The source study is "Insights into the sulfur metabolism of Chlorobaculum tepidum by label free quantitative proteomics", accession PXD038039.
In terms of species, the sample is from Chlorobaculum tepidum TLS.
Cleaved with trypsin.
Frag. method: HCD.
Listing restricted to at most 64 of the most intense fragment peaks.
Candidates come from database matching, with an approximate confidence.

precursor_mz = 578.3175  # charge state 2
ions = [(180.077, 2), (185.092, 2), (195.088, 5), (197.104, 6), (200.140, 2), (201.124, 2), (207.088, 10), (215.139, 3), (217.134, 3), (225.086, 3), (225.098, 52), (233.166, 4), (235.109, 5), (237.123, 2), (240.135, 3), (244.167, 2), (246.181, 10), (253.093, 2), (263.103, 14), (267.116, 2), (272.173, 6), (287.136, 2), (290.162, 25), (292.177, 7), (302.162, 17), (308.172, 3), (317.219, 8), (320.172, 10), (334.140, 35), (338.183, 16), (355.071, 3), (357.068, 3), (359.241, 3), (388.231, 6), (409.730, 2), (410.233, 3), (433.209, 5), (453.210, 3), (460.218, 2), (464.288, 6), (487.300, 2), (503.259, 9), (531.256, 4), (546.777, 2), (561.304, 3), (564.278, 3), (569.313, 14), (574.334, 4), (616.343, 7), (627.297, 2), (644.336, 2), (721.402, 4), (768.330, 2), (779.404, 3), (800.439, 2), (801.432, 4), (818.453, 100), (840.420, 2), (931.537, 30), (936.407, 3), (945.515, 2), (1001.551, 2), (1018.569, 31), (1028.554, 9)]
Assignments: y3 +AIR = 359.241, y4 +Q = 487.300, y5 +S = 574.334, y6 +F = 721.402, y7 +P = 818.453, y7²⁺ = 409.730, y8 +I = 931.537, y9 +S = 1018.569, b2 +HS = 225.098, b3 +I = 338.183, y7-H2O = 800.439, y7-NH3 = 801.432, y9-NH3 = 1001.551, b2-H2O = 207.088, b3-H2O = 320.172, a2 = 197.104, parent-H2O²⁺ = 569.313, FS internal = 235.109, SQA internal = 287.136, PFSQ internal = 460.218, PFSQA internal = 531.256
Candidate sequences:
  HSIPFSQAIR (confidence 99%)
Calculated monoisotopic mass: 1154.6196 Da | Precursor error: +0.7 ppm | Backbone bonds with an ion: 7 of 9 | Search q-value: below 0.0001
Another precursor seems to contribute: SIHDIGDDTYIDVNR (3+), giving b2 = 201.124, y3 = 388.231, b4 = 453.210, y4 = 503.259, y5 = 616.343, y6 = 779.404